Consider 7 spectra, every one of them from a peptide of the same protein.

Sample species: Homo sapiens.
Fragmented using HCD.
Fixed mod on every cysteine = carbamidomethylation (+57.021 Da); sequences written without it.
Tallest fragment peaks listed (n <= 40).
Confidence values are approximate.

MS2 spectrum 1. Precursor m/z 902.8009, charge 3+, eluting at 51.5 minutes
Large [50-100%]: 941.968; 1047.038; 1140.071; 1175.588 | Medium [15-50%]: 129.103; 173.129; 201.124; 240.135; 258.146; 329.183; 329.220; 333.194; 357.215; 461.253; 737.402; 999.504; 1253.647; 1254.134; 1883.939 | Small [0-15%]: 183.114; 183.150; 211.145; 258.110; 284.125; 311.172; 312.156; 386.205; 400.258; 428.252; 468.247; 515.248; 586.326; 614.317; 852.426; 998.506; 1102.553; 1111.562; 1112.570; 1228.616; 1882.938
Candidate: VTGVAGEPLPVDSEKDIFDYIQWK (prob. 90%)
Marked peaks:
* 1047.038 = y17^2
* 941.968 = y15^2
* 1175.588 = y20^2
* 1140.071 = y19^2
* 240.135 = b3-H2O
* 329.220 = a4
* 258.146 = b3
* 201.124 = b2
* 329.183 = int TGVA
* 129.103 = y1-H2O
* 333.194 = y2
* 173.129 = a2
* 737.402 = y5
* 357.215 = b4
* 1883.939 = y15 13C
* 461.253 = y3
* 999.504 = y7
* 1882.938 = y15
* 614.317 = b7
* 183.150 = int PL-CO
* 428.252 = b5
* 183.114 = b2-H2O
* 400.258 = a5
* 1111.562 = y18^2
* 211.145 = int PL
* 284.125 = int GEP
* 258.110 = int AGE
* 312.156 = int PVD
* 1102.553 = y18-H2O^2
* 998.506 = y16^2
* 852.426 = y6
* 586.326 = a7

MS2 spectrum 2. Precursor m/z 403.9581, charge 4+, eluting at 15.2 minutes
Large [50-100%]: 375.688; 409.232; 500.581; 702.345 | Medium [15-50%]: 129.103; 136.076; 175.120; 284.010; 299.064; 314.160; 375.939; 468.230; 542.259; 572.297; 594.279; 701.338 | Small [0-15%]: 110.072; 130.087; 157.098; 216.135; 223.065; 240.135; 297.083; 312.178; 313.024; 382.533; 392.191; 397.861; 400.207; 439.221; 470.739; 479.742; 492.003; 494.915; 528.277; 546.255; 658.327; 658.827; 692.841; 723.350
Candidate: LPSKNDEKEYPHR (prob. 99%)
Marked peaks:
* 500.581 = y12^3
* 375.688 = y12^4
* 409.232 = y3
* 375.939 = y12^4 13C
* 136.076 = Y immonium
* 468.230 = y11^3
* 572.297 = y4
* 701.338 = y5
* 175.120 = y1
* 594.279 = y9^2
* 542.259 = int PSKND
* 479.742 = y7^2
* 312.178 = y2
* 658.827 = y10^2 13C
* 110.072 = H immonium
* 470.739 = y7-H2O^2
* 658.327 = y10^2
* 439.221 = y10^3
* 216.135 = int SK
* 692.841 = y11-H2O^2

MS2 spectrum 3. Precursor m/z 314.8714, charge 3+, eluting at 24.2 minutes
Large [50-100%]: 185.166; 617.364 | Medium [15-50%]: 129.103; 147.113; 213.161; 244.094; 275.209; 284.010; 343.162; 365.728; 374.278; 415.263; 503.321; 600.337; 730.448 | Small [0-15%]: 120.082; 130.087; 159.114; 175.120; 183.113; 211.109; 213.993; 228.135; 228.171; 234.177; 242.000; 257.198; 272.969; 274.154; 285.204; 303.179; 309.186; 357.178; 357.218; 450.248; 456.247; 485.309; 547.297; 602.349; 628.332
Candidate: IVLNEVKK (prob. 99%)
Marked peaks:
* 617.364 = y5
* 185.166 = a2
* 365.728 = y6^2
* 129.103 = y1-H2O
* 730.448 = y6
* 275.209 = y2
* 213.161 = b2
* 244.094 = int NE
* 415.263 = y7^2
* 503.321 = y4
* 600.337 = y5-NH3
* 147.113 = y1
* 343.162 = int NEV
* 374.278 = y3
* 228.135 = int LN
* 130.087 = y1-NH3
* 357.178 = int LNE
* 228.171 = int VK
* 485.309 = y4-H2O
* 357.218 = y6-NH3^2
* 309.186 = y5^2
* 257.198 = y2-H2O
* 456.247 = int VLNE

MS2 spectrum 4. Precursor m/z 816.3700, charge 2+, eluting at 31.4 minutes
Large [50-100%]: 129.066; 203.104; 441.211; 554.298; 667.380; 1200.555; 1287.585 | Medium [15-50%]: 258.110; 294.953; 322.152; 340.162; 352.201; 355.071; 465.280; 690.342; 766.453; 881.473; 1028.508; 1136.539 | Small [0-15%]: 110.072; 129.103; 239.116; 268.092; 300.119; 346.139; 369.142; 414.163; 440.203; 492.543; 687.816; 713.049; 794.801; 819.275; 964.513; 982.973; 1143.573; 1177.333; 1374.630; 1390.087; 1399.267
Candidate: GAESSGDM(ox)DVLLTHPS (prob. 99%)
Marked peaks:
* 554.298 = y5
* 667.380 = y6
* 129.066 = b2
* 203.104 = y2
* 1287.585 = y12
* 441.211 = y4
* 1200.555 = y11
* 340.162 = y3
* 258.110 = b3
* 766.453 = y7
* 881.473 = y8
* 352.201 = int LTH
* 322.152 = y3-H2O
* 1028.508 = y9
* 687.816 = y13^2
* 1374.630 = y13
* 239.116 = int TH
* 110.072 = H immonium
* 964.513 = y9-CH4SO
* 414.163 = b5-H2O

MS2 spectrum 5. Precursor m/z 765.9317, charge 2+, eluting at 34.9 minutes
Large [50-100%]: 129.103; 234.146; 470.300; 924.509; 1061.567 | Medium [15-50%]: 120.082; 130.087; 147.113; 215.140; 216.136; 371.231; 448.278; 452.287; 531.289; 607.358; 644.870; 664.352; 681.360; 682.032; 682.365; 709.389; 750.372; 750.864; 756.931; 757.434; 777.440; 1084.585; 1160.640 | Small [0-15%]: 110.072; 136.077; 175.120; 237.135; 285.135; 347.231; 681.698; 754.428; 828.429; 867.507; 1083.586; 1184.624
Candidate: LQ(deam)KVHFITDTLSK (prob. 99%)
Marked peaks:
* 129.103 = y1-H2O
* 1061.567 = y9
* 924.509 = y8
* 470.300 = b4
* 234.146 = y2
* 644.870 = y11^2
* 448.278 = y4
* 777.440 = y7
* 607.358 = b5
* 1160.640 = y10
* 664.352 = y6
* 531.289 = y9^2
* 452.287 = b4-H2O
* 147.113 = y1
* 757.434 = parent-H2O^2 13C
* 756.931 = parent-H2O^2
* 371.231 = b3
* 215.140 = a2
* 120.082 = F immonium
* 130.087 = y1-NH3
* 1084.585 = b9 13C
* 709.389 = y12^2
* 216.136 = y2-H2O
* 347.231 = y3
* 867.507 = b7
* 1083.586 = b9
* 754.428 = b6
* 237.135 = int VH
* 285.135 = int HF
* 110.072 = H immonium
* 1184.624 = b10

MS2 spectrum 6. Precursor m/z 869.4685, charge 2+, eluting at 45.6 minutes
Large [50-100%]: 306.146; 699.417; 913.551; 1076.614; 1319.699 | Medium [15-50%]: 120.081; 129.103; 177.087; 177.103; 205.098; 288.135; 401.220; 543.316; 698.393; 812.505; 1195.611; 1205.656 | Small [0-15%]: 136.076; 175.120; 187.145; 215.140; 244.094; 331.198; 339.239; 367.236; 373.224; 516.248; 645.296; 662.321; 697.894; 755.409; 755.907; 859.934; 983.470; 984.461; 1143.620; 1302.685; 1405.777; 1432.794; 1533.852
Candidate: GFTINEYTIRPLGVTG (prob. 99%)
Marked peaks:
* 1319.699 = y12
* 1076.614 = y10
* 913.551 = y9
* 306.146 = b3
* 699.417 = y7
* 288.135 = b3-H2O
* 1205.656 = y11
* 1195.611 = b10
* 543.316 = y6
* 812.505 = y8
* 177.087 = y2
* 205.098 = b2
* 401.220 = b4-H2O
* 177.103 = a2
* 120.081 = F immonium
* 136.076 = Y immonium
* 1432.794 = y13
* 187.145 = int TI-CO
* 516.248 = b5-NH3
* 1302.685 = y12-NH3
* 244.094 = int NE
* 215.140 = int TI
* 367.236 = int PLGV
* 662.321 = b6
* 645.296 = b6-NH3

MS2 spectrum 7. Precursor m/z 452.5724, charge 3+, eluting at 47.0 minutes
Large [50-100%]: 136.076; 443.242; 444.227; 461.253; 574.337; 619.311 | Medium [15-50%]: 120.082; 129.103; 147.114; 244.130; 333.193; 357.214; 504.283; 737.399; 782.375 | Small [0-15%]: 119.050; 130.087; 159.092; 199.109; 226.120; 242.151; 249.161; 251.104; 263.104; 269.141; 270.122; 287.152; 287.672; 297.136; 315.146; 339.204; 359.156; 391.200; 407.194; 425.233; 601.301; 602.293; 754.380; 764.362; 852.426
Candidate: KDIFDYIQWK (prob. 99%)
Marked peaks:
* 136.076 = Y immonium
* 444.227 = y3-NH3
* 619.311 = b5
* 574.337 = y4
* 443.242 = y3-H2O
* 461.253 = y3
* 782.375 = b6
* 333.193 = y2
* 357.214 = b3
* 120.082 = F immonium
* 504.283 = b4
* 737.399 = y5
* 244.130 = b2
* 147.114 = y1
* 129.103 = y1-H2O
* 601.301 = b5-H2O
* 242.151 = int IQ
* 315.146 = int QW
* 159.092 = W immonium
* 287.152 = int QW-CO
* 339.204 = b3-H2O
* 130.087 = y1-NH3
* 754.380 = a6
* 287.672 = y4^2
* 263.104 = int FD
* 764.362 = b6-H2O
* 852.426 = y6
* 226.120 = b2-H2O

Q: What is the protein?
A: DNA polymerase beta (POLB, P06746).

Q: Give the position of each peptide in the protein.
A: IVLNEVKK (161-168), GAESSGDMDVLLTHPS (184-199), LQKVHFITDTLSK (218-230), LPSKNDEKEYPHR (241-253), GFTINEYTIRPLGVTG (290-305), VTGVAGEPLPVDSEKDIFDYIQWK (303-326), KDIFDYIQWK (317-326).

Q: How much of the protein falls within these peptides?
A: 87 of the 335 residues, or 26%.